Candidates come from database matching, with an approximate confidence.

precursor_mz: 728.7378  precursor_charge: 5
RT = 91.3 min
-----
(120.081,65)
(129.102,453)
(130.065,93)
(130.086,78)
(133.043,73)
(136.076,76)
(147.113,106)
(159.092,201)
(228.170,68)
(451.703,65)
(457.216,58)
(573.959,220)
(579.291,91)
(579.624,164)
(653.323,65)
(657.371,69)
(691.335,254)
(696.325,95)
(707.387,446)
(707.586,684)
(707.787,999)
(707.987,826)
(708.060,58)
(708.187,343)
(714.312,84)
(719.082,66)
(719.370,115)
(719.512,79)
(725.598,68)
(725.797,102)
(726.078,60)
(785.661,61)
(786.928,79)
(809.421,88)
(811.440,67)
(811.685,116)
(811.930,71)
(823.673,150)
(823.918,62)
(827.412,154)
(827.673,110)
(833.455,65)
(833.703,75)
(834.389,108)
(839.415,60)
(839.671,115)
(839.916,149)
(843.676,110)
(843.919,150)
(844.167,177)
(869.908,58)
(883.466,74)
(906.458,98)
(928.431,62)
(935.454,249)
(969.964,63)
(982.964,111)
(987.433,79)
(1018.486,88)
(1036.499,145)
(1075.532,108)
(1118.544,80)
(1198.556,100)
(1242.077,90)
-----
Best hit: KVPTSNTEGGWSC[+57.0215]SLAEYIRHNDMPIYEAADK [strong, 90%]
PTMs: carbamidomethylation on C13 | Molecular formula: C157H239N43O53S2 | Mass error: -6.7 ppm | Bond coverage: 11 of 31 | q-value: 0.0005 | Order taken from the database: K1-V2, P3-E8, G9-W11, S14-L15, E17-M24, P25-I26, E28-D31
Identified fragments:
* 129.102 = y1-H2O+
* 130.086 = y1-NH3+
* 133.043 = Imm-C(cam)
* 136.076 = Imm-Y
* 147.113 = y1+
* 159.092 = Imm-W
* 228.170 = b2+
* 579.291 = b11++
* 696.325 = y6+
* 839.415 = b8-H2O+
* 906.458 = y8+
* 928.431 = y24+++
* 982.964 = y16++
* 1018.486 = y17++
* 1036.499 = b27+++
* 1118.544 = y19++
* 1198.556 = y20++
* 1242.077 = y21++

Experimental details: Peptides were produced with trypsin as the protease. Mass spectrometer Orbitrap Exploris 480, fragmentation HCD.